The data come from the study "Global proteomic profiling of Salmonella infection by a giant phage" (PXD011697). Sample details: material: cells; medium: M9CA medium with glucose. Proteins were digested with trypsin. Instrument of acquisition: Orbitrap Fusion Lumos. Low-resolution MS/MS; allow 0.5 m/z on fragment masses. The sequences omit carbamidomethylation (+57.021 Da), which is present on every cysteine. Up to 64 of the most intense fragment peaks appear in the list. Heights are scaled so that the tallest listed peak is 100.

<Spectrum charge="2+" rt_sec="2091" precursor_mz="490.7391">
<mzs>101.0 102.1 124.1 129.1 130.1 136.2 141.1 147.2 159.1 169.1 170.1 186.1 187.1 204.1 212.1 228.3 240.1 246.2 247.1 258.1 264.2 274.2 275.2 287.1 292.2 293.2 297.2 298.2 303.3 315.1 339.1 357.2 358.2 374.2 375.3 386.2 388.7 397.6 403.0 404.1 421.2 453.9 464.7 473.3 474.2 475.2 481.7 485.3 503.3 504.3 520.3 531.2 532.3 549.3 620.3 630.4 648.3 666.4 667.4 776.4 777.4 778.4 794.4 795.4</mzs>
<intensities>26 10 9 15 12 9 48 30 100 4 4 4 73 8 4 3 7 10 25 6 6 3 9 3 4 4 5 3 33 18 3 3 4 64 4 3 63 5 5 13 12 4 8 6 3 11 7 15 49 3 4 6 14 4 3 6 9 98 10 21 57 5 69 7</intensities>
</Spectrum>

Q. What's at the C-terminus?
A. Lysine, K.

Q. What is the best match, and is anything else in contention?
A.
1. GEQYEAGVK | high, 99%

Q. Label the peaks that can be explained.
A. 129.1 (y1-H2O), 136.2 (immonium Y), 147.2 (y1), 159.1 (a2), 169.1 (b2-H2O), 187.1 (b2), 228.3 (y2-H2O), 246.2 (y2), 287.1 (a3), 297.2 (b3-H2O), 303.3 (y3), 315.1 (b3), 357.2 (y4-NH3), 374.2 (y4), 375.3 (y4 isotope), 485.3 (y5-H2O), 503.3 (y5), 504.3 (y5 isotope), 648.3 (y6-H2O), 666.4 (y6), 667.4 (y6 isotope), 776.4 (y7-H2O), 777.4 (y7-NH3), 778.4 (y7-NH3 isotope), 794.4 (y7), 795.4 (y7 isotope)